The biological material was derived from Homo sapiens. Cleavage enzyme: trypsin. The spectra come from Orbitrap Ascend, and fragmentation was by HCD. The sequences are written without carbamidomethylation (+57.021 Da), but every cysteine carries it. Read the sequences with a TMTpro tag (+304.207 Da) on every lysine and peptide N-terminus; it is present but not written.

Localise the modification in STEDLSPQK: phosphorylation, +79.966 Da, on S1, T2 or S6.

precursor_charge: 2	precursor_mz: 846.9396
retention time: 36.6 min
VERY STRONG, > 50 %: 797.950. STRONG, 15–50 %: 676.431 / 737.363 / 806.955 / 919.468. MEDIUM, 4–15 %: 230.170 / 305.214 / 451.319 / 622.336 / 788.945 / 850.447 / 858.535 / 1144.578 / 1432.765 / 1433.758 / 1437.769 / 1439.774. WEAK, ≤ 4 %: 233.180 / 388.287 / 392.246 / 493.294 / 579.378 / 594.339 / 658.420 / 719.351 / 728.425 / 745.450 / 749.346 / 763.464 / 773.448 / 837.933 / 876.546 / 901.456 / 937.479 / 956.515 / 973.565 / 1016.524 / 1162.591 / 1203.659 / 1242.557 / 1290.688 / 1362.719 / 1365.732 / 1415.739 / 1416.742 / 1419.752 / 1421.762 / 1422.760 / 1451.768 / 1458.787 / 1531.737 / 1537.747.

Position of the modification: S6. Written out: STEDLS(ph)PQK. The ions b3 at 622.336, b4 at 737.363 and b5 at 850.447 fit S6 and not T2. When tested against b3 at 622.336, b4 at 737.363 and b5 at 850.447, the placement at S6 holds and the placement at S1 does not.

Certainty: confident
Annotated peaks: cleaved tag at 305.214, b1 at 392.246, y1 at 451.319, b2 at 493.294, y2 at 579.378, a3 at 594.339, b3 at 622.336, y3-H2O at 658.420, y3 at 676.431, b4-H2O at 719.351, b4 at 737.363, y4-H3PO4 at 745.450, parent-H3PO4 2+ at 797.950, parent-H2O 2+ at 837.933, b5 at 850.447, y5-H3PO4 at 858.535, b6-H3PO4 at 919.468, y5 at 956.515, y6-H3PO4 at 973.565, b7-H3PO4 at 1016.524, b8-H3PO4 at 1144.578, y8-H3PO4 at 1203.659, b8 at 1242.557